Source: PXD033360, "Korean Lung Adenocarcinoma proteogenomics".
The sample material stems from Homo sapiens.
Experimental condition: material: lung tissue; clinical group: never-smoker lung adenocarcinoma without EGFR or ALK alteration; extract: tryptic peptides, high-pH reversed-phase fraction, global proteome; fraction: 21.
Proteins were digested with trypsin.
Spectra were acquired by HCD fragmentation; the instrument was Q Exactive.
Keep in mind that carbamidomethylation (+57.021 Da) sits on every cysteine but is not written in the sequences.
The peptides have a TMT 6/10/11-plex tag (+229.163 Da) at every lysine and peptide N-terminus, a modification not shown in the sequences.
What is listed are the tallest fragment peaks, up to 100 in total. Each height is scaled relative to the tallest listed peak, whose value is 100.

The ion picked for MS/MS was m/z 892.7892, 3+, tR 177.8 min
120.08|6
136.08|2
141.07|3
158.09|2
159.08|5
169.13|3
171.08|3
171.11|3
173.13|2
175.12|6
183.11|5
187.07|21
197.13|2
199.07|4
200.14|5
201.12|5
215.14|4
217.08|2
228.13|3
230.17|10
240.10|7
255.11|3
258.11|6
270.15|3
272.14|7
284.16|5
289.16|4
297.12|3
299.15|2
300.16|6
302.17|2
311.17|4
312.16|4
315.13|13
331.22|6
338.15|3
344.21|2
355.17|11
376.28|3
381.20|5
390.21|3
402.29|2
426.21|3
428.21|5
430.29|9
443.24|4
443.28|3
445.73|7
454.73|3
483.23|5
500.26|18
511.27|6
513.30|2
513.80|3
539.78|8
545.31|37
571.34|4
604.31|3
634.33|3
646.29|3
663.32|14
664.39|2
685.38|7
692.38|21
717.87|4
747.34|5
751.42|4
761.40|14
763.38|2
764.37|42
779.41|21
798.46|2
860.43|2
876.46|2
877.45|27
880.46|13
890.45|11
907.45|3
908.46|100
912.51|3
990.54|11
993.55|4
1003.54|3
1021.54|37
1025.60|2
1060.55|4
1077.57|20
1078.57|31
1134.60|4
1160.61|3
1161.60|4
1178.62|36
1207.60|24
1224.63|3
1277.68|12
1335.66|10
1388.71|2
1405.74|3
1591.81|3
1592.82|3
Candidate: TVDFSEIGEQVTSLITYGAM(ox)NR
ID confidence: very likely, 90%
Backbone bonds with an ion: 12 of 21
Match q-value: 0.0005
Organism: Homo sapiens
Fragment annotation:
175.12: y1
289.16: y2
331.22: b1
430.29: b2
545.31: b3
692.38: b4
779.41: b5
908.46: b6
1021.54: b7
1078.57: b8
1207.60: b9
1335.66: b10
158.09: y1-NH3
272.14: y2-NH3
443.24: y4-CH4SO
500.26: y5-CH4SO
663.32: y6-CH4SO
764.37: y7-CH4SO
877.45: y8-CH4SO
990.54: y9-CH4SO
1077.57: y10-CH4SO
1178.62: y11-CH4SO
1277.68: y12-CH4SO
1405.74: y13-CH4SO
1591.81: y15-CH4SO
761.40: b5-H2O
890.45: b6-H2O
1003.54: b7-H2O
1060.55: b8-H2O
402.29: a2
664.39: a4
751.42: a5
880.46: a6
993.55: a7
159.08: int GE-CO
171.11: int IG
173.13: int VT-CO
183.11: int VT-H2O
187.07: int GE
197.13: int IT-H2O
199.07: int SE-H2O
200.14: int QV-CO
201.12: int VT
215.14: int IT
217.08: int SE
228.13: int QV
240.10: int EQ-H2O
258.11: int EQ
284.16: int TSL-H2O
297.12: int GEQ-H2O
300.16: int EIG
302.17: int TSL
315.13: int GEQ
428.21: int IGEQ
120.08: imm F
136.08: imm Y
230.17: intact tag
1592.82: y15-CH4SO+i